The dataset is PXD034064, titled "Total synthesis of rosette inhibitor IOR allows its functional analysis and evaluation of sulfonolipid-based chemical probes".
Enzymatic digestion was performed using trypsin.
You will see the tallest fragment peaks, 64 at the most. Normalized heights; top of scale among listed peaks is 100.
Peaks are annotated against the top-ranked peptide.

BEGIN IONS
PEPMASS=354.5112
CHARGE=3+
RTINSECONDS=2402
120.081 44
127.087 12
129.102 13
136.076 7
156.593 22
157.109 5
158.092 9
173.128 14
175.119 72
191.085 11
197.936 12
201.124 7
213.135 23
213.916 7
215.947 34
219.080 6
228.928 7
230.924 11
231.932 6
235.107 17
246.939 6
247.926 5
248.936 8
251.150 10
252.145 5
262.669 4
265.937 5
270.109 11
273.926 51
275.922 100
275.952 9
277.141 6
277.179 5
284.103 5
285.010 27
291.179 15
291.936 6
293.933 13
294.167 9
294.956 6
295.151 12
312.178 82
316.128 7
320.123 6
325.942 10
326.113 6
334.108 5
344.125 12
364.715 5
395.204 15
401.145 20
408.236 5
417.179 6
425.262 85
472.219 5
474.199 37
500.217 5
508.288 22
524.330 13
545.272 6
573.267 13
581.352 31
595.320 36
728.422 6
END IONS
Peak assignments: {"y1": 175.119, "y2": 312.178, "y2(2+)": 156.593, "y3": 425.262, "y3(2+)": 213.135, "y4": 524.330, "y4(2+)": 262.669, "y5": 581.352, "y5(2+)": 291.179, "y6": 728.422, "y6(2+)": 364.715, "b2": 219.080, "b3": 334.108, "y1-H2O": 157.109, "y1-NH3": 158.092, "y2-H2O": 294.167, "y2-NH3": 295.151, "y3-NH3": 408.236, "b3-CH4SO": 270.109, "b4-CH4SO": 417.179, "b5-CH4SO": 474.199, "b6-CH4SO": 573.267, "a2": 191.085, "LH internal": 251.150, "DFG internal": 320.123, "immonium F": 120.081}
First choice: M(ox)ADFGVLHR
Certainty: firm
Competing matches: none in contention
Mass error: -0.6 ppm
Share of listed intensity explained: 50%
Taxon: Salpingoeca rosetta
Observed mass: 1060.512 Da
Order taken from the database: M1-A2